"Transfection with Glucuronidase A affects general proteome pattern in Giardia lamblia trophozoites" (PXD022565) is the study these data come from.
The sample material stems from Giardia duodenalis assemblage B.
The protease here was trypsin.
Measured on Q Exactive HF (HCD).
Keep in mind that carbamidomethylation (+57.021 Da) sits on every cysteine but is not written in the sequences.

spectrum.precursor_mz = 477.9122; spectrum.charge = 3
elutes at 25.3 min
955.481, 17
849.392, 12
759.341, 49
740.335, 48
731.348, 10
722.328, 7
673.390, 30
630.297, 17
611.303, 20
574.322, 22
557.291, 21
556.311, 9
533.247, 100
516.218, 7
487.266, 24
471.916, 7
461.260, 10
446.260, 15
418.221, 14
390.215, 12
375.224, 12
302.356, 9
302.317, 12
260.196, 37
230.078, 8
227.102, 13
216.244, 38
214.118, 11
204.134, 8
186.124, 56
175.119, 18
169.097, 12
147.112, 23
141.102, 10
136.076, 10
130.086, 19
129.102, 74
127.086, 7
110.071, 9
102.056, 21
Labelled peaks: 102.056 imm E; 129.102 y1-18; 130.086 y1-17; 147.112 y1; 227.102 PE internal; 230.078 ND internal; 260.196 y2; 375.224 y3; 418.221 b3; 446.260 y4; 471.916 precursor-18^3; 516.218 b4-17; 533.247 b4; 556.311 y5-18; 557.291 y5-17; 574.322 y5; 630.297 b5; 673.390 y6; 731.348 a6; 759.341 b6
Sequences that fit:
1) RFNDPEVQADLK	99%
Molecular formula: C62H98N18O21
Calculated mass: 1430.7154 Da
Matched intensity: 59%
Bonds covered: 9 of 11
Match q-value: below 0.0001
Observed mass: 1430.715 Da